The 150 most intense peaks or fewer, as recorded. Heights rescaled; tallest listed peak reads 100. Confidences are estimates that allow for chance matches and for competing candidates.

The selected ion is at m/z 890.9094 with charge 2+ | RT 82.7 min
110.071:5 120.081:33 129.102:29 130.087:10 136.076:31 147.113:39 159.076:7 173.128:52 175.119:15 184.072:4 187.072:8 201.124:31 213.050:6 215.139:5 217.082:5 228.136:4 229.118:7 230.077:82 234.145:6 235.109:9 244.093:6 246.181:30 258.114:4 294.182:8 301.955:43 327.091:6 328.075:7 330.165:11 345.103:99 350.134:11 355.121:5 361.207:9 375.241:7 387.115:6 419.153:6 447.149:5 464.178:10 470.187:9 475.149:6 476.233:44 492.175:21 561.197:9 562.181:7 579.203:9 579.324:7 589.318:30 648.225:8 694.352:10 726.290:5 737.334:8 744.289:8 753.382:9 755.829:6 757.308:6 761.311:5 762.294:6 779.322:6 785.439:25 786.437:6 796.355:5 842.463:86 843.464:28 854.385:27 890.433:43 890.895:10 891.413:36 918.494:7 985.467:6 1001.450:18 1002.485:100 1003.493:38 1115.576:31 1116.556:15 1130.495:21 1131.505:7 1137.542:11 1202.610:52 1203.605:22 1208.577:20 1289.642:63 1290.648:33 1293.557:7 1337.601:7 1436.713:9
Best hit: NDDFSSLC(cam)GPVIDDVK, firm, 99%
Chemical formula: C75H117N19O29S; Mass error: +3.2 ppm; Bond coverage: 13 of 15; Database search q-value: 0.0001; Order not fixed by the main ion series: N1-D2, P10-V11
Labelled peaks: {"1002.485": "y9", "345.103": "b3", "842.463": "y8", "230.077": "b2", "1289.642": "y12", "1202.610": "y11", "173.128": "internal SL-CO", "476.233": "y4", "147.113": "y1", "1003.493": "y9 iso1", "1290.648": "y12 iso1", "120.081": "Imm-F", "201.124": "internal SL", "1115.576": "y10", "589.318": "y5", "246.181": "y2", "129.102": "y1-H2O", "843.464": "y8 iso1", "785.439": "y7", "1203.605": "y11 iso1", "492.175": "b4", "350.134": "internal DFS", "464.178": "a4", "130.087": "y1-NH3", "361.207": "y3", "579.203": "b5", "235.109": "internal FS", "1436.713": "y13", "561.197": "b5-H2O", "648.225": "b6-H2O", "229.118": "internal ID", "328.075": "b3-NH3", "562.181": "b5-NH3", "213.050": "b2-NH3", "327.091": "b3-H2O", "779.322": "b7", "985.467": "y9-NH3", "786.437": "y7 iso1", "762.294": "b7-NH3", "475.149": "b4-NH3", "761.311": "b7-H2O"}

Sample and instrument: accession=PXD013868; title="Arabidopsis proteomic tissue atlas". Sample organism: Arabidopsis thaliana. The sample: strain: Columbia-0; genotype: wild type. Digestion protease: trypsin. Fragmentation by HCD; spectra measured on Q Exactive HF.